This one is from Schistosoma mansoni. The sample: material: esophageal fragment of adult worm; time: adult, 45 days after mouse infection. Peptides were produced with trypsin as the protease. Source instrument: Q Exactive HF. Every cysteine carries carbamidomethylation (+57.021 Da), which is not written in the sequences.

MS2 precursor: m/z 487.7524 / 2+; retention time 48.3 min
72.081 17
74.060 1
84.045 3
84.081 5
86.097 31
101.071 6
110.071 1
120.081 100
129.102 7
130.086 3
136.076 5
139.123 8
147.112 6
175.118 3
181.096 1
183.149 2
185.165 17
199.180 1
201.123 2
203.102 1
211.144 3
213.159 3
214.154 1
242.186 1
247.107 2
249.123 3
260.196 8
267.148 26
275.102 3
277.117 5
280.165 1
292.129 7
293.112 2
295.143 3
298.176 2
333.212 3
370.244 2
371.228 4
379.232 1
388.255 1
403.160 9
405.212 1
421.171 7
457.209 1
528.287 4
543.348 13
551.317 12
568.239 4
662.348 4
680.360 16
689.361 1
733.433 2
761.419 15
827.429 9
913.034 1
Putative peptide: FFEYQIK
Est. probability: 0.95
Alternatives: none
Calculated monoisotopic mass: 973.4909 Da
Precursor mass error: -0.7 ppm
Cleavages seen: 6 of 6
Neutral mass: 973.490 Da
Stretches of unproven order: none
Peak labels: 147.11 (y1), 260.20 (y2), 388.26 (y3), 551.32 (y4), 680.36 (y5), 827.43 (y6), 295.14 (b2), 129.10 (y1-H2O), 130.09 (y1-NH3), 242.19 (y2-H2O), 370.24 (y3-H2O), 371.23 (y3-NH3), 662.35 (y5-H2O), 405.21 (y6-H2O^2), 267.15 (a2), 249.12 (int(FE-CO)), 275.10 (int(EY-H2O)), 277.12 (int(FE)), 292.13 (int(YQ)), 293.11 (int(EY)), 403.16 (int(EYQ-H2O)), 421.17 (int(EYQ)), 568.24 (int(FEYQ)), 84.05 (imm. E-H2O), 84.08 (imm. K-NH3), 86.10 (imm. L/I), 101.07 (imm. Q), 120.08 (imm. F), 136.08 (imm. Y)
Looks chimeric with: VISMPISVK, 2+, precursor 487.29. Ions: 213.16 (b2), 333.21 (y3), 528.29 (b5), 543.35 (y5), 761.42 (y7)